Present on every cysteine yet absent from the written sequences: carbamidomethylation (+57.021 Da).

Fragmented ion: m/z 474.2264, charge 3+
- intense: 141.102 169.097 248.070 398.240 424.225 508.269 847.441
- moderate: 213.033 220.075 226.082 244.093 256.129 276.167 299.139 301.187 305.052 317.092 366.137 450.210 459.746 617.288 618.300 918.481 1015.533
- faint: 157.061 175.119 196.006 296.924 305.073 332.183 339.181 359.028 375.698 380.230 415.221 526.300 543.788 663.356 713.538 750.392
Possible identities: {"SCSAPAPSHQPPGK": "99%"}
Formula: C59H93N19O20S; Mass error: +0.6 ppm; Share of listed intensity explained: 77%; Cleavages seen: 10 of 13; Species: Mus musculus; Observed mass: 1419.657 Da
Fragment ions: 301.187 = y3, 398.240 = y4, 526.300 = y5, 663.356 = y6, 332.183 = y6++, 750.392 = y7, 375.698 = y7++, 847.441 = y8, 424.225 = y8++, 918.481 = y9, 459.746 = y9++, 1015.533 = y10, 508.269 = y10++, 543.788 = y11++, 248.070 = b2, 380.230 = y4-H2O, 415.221 = y8-H2O++, 317.092 = b3-H2O, 220.075 = a2, 141.102 = int. AP-CO, 169.097 = int. AP, 256.129 = int. SAP, 450.210 = int. PSHQ, 618.300 = int. PAPSHQ

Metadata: Sampled organism(s): Mus musculus. Experimental condition: material: cerebrospinal fluid. Protein cleavage by trypsin. Instrument: Q Exactive HF (fragmentation by HCD).